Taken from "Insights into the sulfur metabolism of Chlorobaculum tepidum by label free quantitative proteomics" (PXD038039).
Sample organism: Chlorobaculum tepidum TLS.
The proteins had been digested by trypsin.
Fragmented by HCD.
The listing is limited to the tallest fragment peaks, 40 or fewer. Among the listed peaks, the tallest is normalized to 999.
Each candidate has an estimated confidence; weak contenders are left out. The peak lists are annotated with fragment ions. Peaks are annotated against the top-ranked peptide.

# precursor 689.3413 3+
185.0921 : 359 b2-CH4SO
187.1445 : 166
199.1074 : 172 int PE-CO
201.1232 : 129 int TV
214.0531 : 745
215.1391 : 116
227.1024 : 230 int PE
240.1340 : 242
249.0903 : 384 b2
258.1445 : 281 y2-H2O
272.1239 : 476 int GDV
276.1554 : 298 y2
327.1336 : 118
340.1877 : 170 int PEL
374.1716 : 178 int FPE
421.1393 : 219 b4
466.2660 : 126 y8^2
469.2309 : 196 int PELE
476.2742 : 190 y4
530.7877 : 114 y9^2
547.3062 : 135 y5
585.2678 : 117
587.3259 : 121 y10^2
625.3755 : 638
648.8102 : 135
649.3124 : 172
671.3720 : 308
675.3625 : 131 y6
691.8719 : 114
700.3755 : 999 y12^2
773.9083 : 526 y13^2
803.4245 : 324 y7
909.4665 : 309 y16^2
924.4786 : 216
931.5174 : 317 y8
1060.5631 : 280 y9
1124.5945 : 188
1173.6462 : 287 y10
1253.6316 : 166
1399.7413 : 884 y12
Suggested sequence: TM[Oxidation]GDVFPELEKQQATVEK
Estimated probability: 99%
Modifications: oxidation on M2
Monoisotopic mass: 2065.0038 Da
Mass error: -0.8 ppm
Matched intensity: 69%
Backbone bonds with an ion: 12 of 17
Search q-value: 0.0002
Organism: Chlorobaculum tepidum
Residues the ladder does not order: T1-M2, G3-D4, P7-E8, T15-V16, E17-K18